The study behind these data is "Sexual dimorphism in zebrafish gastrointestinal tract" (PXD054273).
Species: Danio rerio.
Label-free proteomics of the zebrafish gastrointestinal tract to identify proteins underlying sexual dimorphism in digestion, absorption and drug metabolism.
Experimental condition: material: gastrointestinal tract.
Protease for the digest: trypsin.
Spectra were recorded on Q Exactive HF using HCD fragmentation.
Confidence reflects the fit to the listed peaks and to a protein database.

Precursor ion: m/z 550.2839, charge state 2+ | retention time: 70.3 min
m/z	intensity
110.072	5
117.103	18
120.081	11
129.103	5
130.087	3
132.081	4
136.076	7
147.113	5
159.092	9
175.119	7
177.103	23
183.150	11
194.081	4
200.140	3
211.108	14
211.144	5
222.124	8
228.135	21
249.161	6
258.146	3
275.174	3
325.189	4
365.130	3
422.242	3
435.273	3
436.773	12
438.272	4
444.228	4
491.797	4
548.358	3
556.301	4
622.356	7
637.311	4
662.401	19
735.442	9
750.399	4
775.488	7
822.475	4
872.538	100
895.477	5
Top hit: (+57.02)-FC(+57.02)LSLFQK
Confidence: 0.75
Fragment ions:
120.08	Imm-F
129.10	y1-H2O+
130.09	y1-NH3+
147.11	y1+
177.10	a1+
258.15	y2-NH3+
275.17	y2+
365.13	b2+
422.24	y3+
622.36	y5+
735.44	y6+
895.48	y7+